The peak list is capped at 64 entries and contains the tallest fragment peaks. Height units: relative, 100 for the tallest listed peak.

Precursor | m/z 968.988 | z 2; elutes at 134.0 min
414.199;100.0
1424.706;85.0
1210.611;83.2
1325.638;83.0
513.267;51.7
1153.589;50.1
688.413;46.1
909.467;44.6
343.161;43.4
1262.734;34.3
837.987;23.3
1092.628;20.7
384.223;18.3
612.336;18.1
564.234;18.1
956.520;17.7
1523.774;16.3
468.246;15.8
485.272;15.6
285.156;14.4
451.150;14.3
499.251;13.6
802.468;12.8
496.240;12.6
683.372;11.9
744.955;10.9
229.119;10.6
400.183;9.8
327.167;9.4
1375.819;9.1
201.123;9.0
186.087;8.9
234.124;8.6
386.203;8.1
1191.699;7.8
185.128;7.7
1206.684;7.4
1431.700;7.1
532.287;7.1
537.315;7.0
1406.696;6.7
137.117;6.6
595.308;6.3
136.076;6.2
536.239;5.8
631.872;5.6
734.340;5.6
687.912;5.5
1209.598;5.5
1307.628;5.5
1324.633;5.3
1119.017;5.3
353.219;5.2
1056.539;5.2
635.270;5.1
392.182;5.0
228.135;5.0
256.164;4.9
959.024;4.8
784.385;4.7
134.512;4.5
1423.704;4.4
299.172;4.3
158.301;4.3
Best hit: DLNAVVDGPFPEALDQAR(+10)
Est. probability: 0.99
Chemical formula: C78[13C]6H131N19[15N]4O29
Monoisotopic mass: 1935.9566 Da
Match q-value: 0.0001
Source protein: LD38433p (Dmel\CG5112, Q9VBQ5)
Measured neutral mass: 1935.961 Da
Order taken from the database: D1-L2, P11-E12
Fragment ions: y1 at 185.128, int(NA) at 186.087, a2 at 201.123, int(LN) at 228.135, b2 at 229.119, y2 at 256.164, int(NAV) at 285.156, int(LNA) at 299.172, b3 at 343.161, y3 at 384.223, a4 at 386.203, b4 at 414.199, a5 at 485.272, b5-NH3 at 496.240, y4 at 499.251, b5 at 513.267, b6-NH3 at 595.308, b6 at 612.336, y6 at 683.372, b8 at 784.385, y8 at 909.467, y9 at 1056.539, y10 at 1153.589, y11 at 1210.611, b13-H2O at 1307.628, b13 at 1325.638, y13-H2O at 1406.696, y13 at 1424.706, y14 at 1523.774

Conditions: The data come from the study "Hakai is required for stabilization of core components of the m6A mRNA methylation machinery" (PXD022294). Sample origin: Drosophila melanogaster. Experimental condition: strain: S2R+; material: cells; silac mix: Hakai knockdown (heavy) vs lacZ control knockdown (light), forward. Cleaved with trypsin. The measurements used Q Exactive Plus as the mass spectrometer and HCD for fragmentation.